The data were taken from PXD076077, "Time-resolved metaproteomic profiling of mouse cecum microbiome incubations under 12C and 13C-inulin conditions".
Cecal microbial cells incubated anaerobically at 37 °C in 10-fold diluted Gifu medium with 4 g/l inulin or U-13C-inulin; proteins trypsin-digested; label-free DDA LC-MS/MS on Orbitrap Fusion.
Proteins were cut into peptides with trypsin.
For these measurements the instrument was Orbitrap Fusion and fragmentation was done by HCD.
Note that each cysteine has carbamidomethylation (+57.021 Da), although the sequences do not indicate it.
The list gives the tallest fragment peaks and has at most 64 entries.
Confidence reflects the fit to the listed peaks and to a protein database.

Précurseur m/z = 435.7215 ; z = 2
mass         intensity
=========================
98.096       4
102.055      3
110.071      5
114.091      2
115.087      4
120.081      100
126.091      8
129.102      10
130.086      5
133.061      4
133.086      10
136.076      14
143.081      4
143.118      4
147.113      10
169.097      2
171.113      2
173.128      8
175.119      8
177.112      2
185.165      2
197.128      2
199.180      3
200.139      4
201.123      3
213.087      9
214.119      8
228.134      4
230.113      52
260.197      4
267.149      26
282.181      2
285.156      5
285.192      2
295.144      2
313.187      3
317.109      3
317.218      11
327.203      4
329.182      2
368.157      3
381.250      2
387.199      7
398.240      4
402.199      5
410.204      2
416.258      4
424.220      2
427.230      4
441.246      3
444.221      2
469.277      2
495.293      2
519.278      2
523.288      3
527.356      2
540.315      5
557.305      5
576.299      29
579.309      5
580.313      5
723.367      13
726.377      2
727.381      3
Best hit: FFGSDGLK (99%)
Modifications: none
Mass error: +0.1 ppm
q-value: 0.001
Measured neutral mass: 869.428 Da
Residues the ladder does not order: S4-D5
Peak assignments: immonium F (120.081) | y1-H2O (129.102) | y1-NH3 (130.086) | int(GL-CO) (143.118) | y1 (147.113) | int(GL) (171.113) | y2 (260.197) | a2 (267.149) | b2 (295.144) | int(GSDG) (317.109) | y3 (317.218) | y5 (519.278) | y6 (576.299) | y7 (723.367)